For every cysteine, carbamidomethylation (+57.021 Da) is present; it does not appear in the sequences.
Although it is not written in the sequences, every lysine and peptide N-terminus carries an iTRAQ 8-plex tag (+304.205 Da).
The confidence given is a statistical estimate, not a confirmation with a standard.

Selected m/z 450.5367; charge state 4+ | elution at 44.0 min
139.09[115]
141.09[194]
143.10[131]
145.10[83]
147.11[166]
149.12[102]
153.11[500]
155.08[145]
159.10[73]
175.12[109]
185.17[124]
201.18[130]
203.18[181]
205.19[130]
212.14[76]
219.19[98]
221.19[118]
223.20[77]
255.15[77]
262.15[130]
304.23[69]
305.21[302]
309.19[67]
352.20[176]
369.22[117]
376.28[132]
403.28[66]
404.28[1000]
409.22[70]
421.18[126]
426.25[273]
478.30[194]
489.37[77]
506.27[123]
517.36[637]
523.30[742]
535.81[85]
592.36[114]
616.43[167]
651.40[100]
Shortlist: {"VLVLDKPGPPR": 0.99}
Elemental formula: C69[13C]14H143N21[15N]2O20
Theoretical neutral mass: 1798.1290 Da
Mass error: -6.3 ppm
Matched intensity: 59%
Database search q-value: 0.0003
Neutral mass: 1798.118 Da
Residues the ladder does not order: none
Fragment annotation:
139.09[115] "unknown"
141.09[194] "unknown"
143.10[131] "unknown"
145.10[83] "unknown"
147.11[166] "unknown"
149.12[102] "unknown"
153.11[500] "unknown"
155.08[145] "internal-PG"
159.10[73] "unknown"
175.12[109] "y1"
185.17[124] "unknown"
201.18[130] "unknown"
203.18[181] "unknown"
205.19[130] "unknown"
212.14[76] "unknown"
219.19[98] "unknown"
221.19[118] "unknown"
223.20[77] "unknown"
255.15[77] "y2-NH3"
262.15[130] "y5++"
304.23[69] "unknown"
305.21[302] "unknown"
309.19[67] "unknown"
352.20[176] "y3-NH3"
369.22[117] "y3"
376.28[132] "a1"
403.28[66] "unknown"
404.28[1000] "b1"
409.22[70] "y4-NH3"
421.18[126] "unknown"
426.25[273] "y4"
478.30[194] "y6++"
489.37[77] "a2"
506.27[123] "y5-NH3"
517.36[637] "b2"
523.30[742] "y5"
535.81[85] "y7++"
592.36[114] "y8++"
616.43[167] "b3"
651.40[100] "unknown"

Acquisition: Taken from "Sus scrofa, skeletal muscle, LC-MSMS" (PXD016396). This sample is of Sus scrofa domesticus origin. Sample conditions: run type: fraction series; strain: Duroc x Landrace x Large White crossbred; material: longissimus dorsi skeletal muscle; multiplexed diets: control (1.31% lysine), lysine deficiency (0.83% lysine), lysine rescue, pooled reference; fraction: 8. Enzymatic digestion was performed using trypsin. The instrument in this experiment was Orbitrap Fusion; ions were fragmented by HCD.